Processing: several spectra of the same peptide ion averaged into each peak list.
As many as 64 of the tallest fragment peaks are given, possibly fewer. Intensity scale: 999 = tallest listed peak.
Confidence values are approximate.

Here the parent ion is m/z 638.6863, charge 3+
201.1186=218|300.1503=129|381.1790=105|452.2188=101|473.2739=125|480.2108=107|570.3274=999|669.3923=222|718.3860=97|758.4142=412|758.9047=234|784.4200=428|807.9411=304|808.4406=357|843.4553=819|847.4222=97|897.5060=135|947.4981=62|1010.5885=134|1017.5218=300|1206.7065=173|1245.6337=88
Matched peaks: 201.1186: a2; 300.1503: b3; 473.2739: y4; 570.3274: y5; 669.3923: y6; 758.4142: y14(2+); 758.9047: y14(2+) isotope; 784.4200: y7; 807.9411: y15(2+); 808.4406: y15(2+) isotope; 843.4553: y16(2+); 897.5060: y8; 1010.5885: y9; 1017.5218: b10; 1206.7065: y11; 1245.6337: b12
Putative peptide: DLAVDGHPVLLDVPANIR [very high]
Theoretical neutral mass: 1913.0371 Da | Intensity explained: 90% | Cleavages seen: 10 of 17

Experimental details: The sample under study is from Zea mays. Dissociation method: CID.